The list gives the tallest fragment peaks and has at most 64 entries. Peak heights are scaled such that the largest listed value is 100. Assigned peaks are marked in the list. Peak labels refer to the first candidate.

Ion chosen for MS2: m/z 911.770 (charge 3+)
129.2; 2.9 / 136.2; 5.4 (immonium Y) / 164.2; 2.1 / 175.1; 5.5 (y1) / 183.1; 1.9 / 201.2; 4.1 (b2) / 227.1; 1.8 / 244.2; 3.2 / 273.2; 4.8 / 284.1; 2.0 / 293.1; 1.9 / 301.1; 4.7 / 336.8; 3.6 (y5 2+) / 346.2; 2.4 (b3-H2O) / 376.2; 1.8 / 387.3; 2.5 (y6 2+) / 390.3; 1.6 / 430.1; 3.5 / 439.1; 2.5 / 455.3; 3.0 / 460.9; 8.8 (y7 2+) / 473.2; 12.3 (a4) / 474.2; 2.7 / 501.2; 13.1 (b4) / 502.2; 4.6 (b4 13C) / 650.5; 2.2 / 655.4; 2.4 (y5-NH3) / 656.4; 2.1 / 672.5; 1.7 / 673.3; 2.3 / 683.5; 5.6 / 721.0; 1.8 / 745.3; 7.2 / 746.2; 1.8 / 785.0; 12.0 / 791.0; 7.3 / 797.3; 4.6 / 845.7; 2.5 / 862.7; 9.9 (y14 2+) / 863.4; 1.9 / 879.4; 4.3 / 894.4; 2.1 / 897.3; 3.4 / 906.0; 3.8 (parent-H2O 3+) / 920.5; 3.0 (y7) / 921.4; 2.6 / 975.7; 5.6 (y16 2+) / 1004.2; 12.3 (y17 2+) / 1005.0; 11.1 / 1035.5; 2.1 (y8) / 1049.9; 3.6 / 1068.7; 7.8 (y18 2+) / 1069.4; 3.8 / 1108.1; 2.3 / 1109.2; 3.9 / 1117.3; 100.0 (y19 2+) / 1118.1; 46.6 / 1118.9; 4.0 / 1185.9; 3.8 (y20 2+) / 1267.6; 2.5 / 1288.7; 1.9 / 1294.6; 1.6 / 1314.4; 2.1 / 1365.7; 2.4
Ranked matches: {"VTYHPEGPEGPEYEIDFTPPFRR": "secure"}
PTMs: none | Elemental formula: C126H177N31O38 | Matched intensity: 53% | Bond coverage: 12 of 22

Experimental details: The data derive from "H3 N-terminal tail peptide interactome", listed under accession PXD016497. Derived from Xenopus laevis. Experimental condition: material: egg extract; extract: biotinylated H3.3 N-terminal tail peptide pull-down, streptavidin beads. The peptides come from proteins digested with trypsin. For these measurements the instrument was Orbitrap Fusion and fragmentation was done by HCD. Fragment m/z values are accurate only to about 0.5.